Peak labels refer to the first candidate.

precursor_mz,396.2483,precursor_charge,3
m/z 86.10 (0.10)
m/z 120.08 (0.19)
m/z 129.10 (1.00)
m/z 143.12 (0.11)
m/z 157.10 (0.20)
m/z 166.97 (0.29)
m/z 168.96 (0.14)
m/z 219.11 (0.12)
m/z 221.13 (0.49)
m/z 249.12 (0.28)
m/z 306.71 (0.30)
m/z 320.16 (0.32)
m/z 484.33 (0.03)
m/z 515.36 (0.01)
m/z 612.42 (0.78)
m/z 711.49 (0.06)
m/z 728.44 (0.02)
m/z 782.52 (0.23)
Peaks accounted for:
515.36,y4
612.42,y5
306.71,y5(2+)
711.49,y6
782.52,y7
157.10,b2
129.10,a2
219.11,int(FA)
221.13,int(TF-28)
249.12,int(TF)
320.16,int(TFA)
86.10,L/I immonium
120.08,F immonium
First choice: GVTFAVPLRVK
Match probability: 99%
Alternative assignments: none in contention
Modifications: none | Share of listed intensity explained: 88% | From protein: DNA-directed RNA polymerase subunit beta (rpoB, Q88QP2) | Protein's organism: Pseudomonas putida | Order not fixed by the main ion series: G1-V2, T3-F4, L8-K11

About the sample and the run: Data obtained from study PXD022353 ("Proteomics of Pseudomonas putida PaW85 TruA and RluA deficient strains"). The biological source of the sample is Pseudomonas putida KT2440. The sample: strain: PaW85 (KT2440 isogenic); material: whole cells; genotype: truA deletion; medium: M9 glucose + casamino acids; time: mid-log phase. Cleavage enzyme: trypsin. Which instrument? LTQ Orbitrap XL.